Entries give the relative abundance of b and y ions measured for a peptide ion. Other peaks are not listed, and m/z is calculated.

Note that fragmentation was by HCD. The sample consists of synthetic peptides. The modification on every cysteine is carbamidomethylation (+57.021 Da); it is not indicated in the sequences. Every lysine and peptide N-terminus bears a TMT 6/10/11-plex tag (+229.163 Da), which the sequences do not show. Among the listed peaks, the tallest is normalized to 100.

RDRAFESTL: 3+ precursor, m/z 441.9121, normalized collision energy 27
132.102(100.00) = y1
233.150(28.56) = y2
251.153(10.71) = b2^2
329.203(5.36) = b3^2
364.722(1.79) = b4^2
438.256(8.93) = b5^2
501.298(7.14) = b2
502.777(35.72) = b6^2
546.293(32.15) = b7^2
596.817(60.69) = b8^2
823.431(3.57) = y7

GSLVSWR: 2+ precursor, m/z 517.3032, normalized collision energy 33
175.119(100.00) = y1
287.192(9.00) = b1
361.198(7.00) = y2
374.224(8.00) = b2
448.230(6.00) = y3
487.308(24.00) = b3
586.376(68.99) = b4
673.408(73.00) = b5
859.488(18.99) = b6

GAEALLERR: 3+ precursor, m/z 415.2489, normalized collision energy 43
166.114(35.01) = y2^2
175.119(100.00) = y1
230.635(3.00) = y3^2
287.192(16.00) = b1
331.220(8.00) = y2
343.719(4.00) = y5^2
358.229(50.98) = b2
379.238(13.00) = y6^2
443.759(2.00) = y7^2
479.277(3.00) = y8^2
487.271(100.00) = b3
558.308(50.00) = b4
573.347(4.00) = y4
671.393(10.00) = b5
686.431(1.00) = y5
757.468(1.00) = y6
784.477(2.00) = b6
913.519(1.00) = b7

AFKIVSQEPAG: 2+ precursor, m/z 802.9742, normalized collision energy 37
147.076(13.00) = y2
244.129(81.01) = y3
301.207(21.00) = b1
373.172(4.00) = y4
448.276(10.00) = b2
509.347(54.00) = b5^2
552.863(47.00) = b6^2
616.892(73.00) = b7^2
681.413(100.00) = b8^2
729.940(22.00) = b9^2
765.458(9.00) = b10^2
805.534(40.99) = b3
918.618(33.01) = b4
1017.686(32.01) = b5
1104.718(18.01) = b6
1232.777(14.00) = b7
1304.741(5.00) = y10
1361.819(20.00) = b8

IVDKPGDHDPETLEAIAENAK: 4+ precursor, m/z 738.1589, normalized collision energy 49
343.254(28.00) = b1
376.276(47.00) = y1
440.927(8.00) = b8^3
442.323(10.00) = b2
447.313(23.00) = y2
457.807(28.00) = b4^2
479.270(30.00) = b9^3
506.334(2.00) = b5^2
511.621(1.00) = b10^3
534.845(5.00) = b6^2
554.635(2.00) = b11^3
557.350(52.98) = b3
561.356(20.00) = y3
588.317(1.00) = b12^3
592.358(100.00) = b7^2
660.887(10.00) = b8^2
690.398(11.00) = y4
709.390(6.00) = y11^2
718.401(54.98) = b9^2
761.435(13.00) = y5
766.927(2.00) = b10^2
831.449(2.00) = b11^2
874.520(2.00) = y6
914.608(5.00) = b4
1183.709(5.00) = b7
1435.795(2.00) = b9

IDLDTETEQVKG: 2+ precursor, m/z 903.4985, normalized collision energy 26
343.254(33.33) = b1
433.297(33.33) = y2
458.281(66.65) = b2
532.366(16.66) = y3
571.365(16.66) = b3
660.424(16.66) = y4
686.392(100.00) = b4
865.982(100.00) = b11^2
890.514(33.33) = y6
916.482(33.33) = b6
1120.605(66.65) = y8
1146.573(16.66) = b8
1235.632(33.33) = y9
1274.631(16.66) = b9
1348.716(50.00) = y10
1373.700(33.33) = b10
1463.743(33.33) = y11

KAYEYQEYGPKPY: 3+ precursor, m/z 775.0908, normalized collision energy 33
279.134(52.00) = y2
294.218(7.00) = b1^2
329.736(12.00) = b2^2
367.226(5.00) = y4^2
395.737(2.00) = y5^2
411.268(18.01) = b3^2
475.789(68.99) = b4^2
477.268(4.00) = y6^2
557.321(35.01) = b5^2
587.428(7.00) = b1
621.350(71.00) = b6^2
636.392(6.00) = y3
658.465(4.00) = b2
685.871(100.00) = b7^2
733.445(26.00) = y4
767.403(24.00) = b8^2
790.466(43.99) = y5
795.914(18.01) = b9^2
821.529(3.00) = b3
950.571(8.00) = b4
953.529(18.99) = y6
1023.069(4.00) = b11^2
1082.572(9.00) = y7
1113.635(5.00) = b5
1210.631(3.00) = y8
1241.693(3.00) = b6
1370.736(3.00) = b7
1373.694(1.00) = y9

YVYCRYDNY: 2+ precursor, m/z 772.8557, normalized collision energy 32
393.234(26.32) = b1
486.252(13.16) = b5^2
492.302(18.42) = b2
625.297(100.00) = b7^2
655.365(21.06) = b3
682.319(18.42) = b8^2
730.315(2.63) = y5
815.396(10.53) = b4
890.346(5.26) = y6
1053.409(15.78) = y7
1152.478(23.68) = y8

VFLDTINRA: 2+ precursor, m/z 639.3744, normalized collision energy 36
246.156(10.25) = y2
329.239(71.78) = b1
360.199(5.13) = y3
473.283(5.13) = y4
476.307(30.76) = b2
574.331(100.00) = y5
589.391(12.82) = b3
689.358(7.69) = y6
704.418(76.90) = b4
802.442(12.82) = y7
805.466(25.63) = b5
918.550(5.13) = b6
949.510(17.94) = y8

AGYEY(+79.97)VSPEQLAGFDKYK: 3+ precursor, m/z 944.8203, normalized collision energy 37
301.207(45.00) = b1
358.229(34.01) = b2
376.276(56.01) = y1
448.802(100.00) = y3^2
506.316(10.00) = y4^2
521.292(31.01) = b3
539.339(26.00) = y2
579.850(14.00) = y5^2
608.361(32.01) = y6^2
643.879(37.01) = y7^2
650.335(83.01) = b4
700.421(18.99) = y8^2
764.450(25.00) = y9^2
877.498(45.00) = y11^2
893.364(56.98) = b5
896.597(33.01) = y3
921.014(25.00) = y12^2
970.548(10.00) = y13^2
992.433(45.00) = b6
1011.624(18.01) = y4
1079.465(56.98) = b7
1158.692(14.00) = y5
1215.714(48.00) = y6
1266.627(5.00) = y17^2
1286.751(46.00) = y7
1305.560(18.01) = b9
1399.835(12.00) = y8
1433.619(12.00) = b10
1527.894(5.00) = y9
1546.703(5.00) = b11
1753.989(8.00) = y11

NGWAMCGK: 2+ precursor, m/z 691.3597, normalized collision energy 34
344.213(85.01) = b1
376.276(41.99) = y1
401.235(66.99) = b2
433.297(60.01) = y2
587.314(79.98) = b3
593.328(83.98) = y3
658.351(83.98) = b4
724.368(87.99) = y4
789.392(43.99) = b5
795.405(100.00) = y5
949.422(18.99) = b6
981.485(23.00) = y6
1006.444(11.00) = b7
1038.506(60.01) = y7

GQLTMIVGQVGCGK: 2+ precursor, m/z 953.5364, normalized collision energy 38
287.192(27.00) = b1
376.276(33.01) = y1
415.250(77.00) = b2
433.297(36.01) = y2
528.334(50.98) = b3
593.328(26.00) = y3
629.382(72.02) = b4
650.349(75.98) = y4
749.418(40.99) = y5
760.422(100.00) = b5
873.507(79.00) = b6
877.476(16.00) = y6
934.498(77.98) = y7
972.575(47.00) = b7
1029.596(15.00) = b8
1033.566(49.00) = y8
1146.650(20.00) = y9
1157.655(20.00) = b9
1256.723(7.00) = b10
1277.691(14.00) = y10
1313.745(3.00) = b11
1378.738(11.00) = y11
1491.823(4.00) = y12

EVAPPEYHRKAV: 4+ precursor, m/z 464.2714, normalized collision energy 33
359.213(11.00) = b1
410.238(5.00) = y8^3
420.274(2.00) = y5^2
442.589(20.00) = y9^3
458.281(34.01) = b2
501.806(9.00) = y6^2
529.318(58.01) = b3
566.327(11.00) = y7^2
614.854(100.00) = y8^2
663.380(27.00) = y9^2

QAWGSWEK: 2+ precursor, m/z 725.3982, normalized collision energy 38
358.229(100.00) = b1
376.276(54.00) = y1
429.266(71.00) = b2
505.318(23.00) = y2
615.345(21.00) = b3
672.367(16.00) = b4
691.398(17.00) = y3
759.399(14.00) = b5
778.430(12.00) = y4
835.451(28.00) = y5
945.478(4.00) = b6
1021.530(13.00) = y6
1074.521(7.00) = b7
1092.568(15.00) = y7